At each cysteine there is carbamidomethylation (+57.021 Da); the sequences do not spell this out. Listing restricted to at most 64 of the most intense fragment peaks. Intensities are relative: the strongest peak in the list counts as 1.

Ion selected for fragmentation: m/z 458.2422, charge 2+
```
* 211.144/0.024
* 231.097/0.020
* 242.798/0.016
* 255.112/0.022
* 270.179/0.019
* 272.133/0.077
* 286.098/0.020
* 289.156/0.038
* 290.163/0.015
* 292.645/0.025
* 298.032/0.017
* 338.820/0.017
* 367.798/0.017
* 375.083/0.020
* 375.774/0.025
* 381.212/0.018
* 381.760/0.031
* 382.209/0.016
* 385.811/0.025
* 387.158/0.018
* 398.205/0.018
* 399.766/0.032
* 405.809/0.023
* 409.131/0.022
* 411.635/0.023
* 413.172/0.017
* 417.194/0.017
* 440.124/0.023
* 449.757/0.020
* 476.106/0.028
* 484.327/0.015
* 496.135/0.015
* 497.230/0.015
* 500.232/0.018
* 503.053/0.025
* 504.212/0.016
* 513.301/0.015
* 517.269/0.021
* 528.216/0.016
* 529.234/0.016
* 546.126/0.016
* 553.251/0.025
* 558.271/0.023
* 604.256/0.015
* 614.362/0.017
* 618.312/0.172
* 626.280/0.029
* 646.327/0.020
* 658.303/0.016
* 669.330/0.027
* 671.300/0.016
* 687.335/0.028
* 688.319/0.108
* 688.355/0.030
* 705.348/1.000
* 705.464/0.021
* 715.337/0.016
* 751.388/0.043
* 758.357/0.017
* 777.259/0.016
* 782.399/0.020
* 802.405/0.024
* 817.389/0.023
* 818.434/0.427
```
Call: PISTLDNR, probability 0.80
Marked peaks:
211.144 → b2
270.179 → a3
272.133 → y2-NH3
289.156 → y2
381.212 → b4-H2O
387.158 → y3-NH3
417.194 → STLD internal
517.269 → y4
618.312 → y5
687.335 → y6-H2O
688.319 → y6-NH3
705.348 → y6
818.434 → y7

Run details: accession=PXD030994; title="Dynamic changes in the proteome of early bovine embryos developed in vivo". Source species: Bos taurus. Sample details: strain: Holstein (donor dams); material: pooled embryos; setting: developed in vivo; time: blastocyst. Proteolytic enzyme: trypsin. Recorded on timsTOF Pro.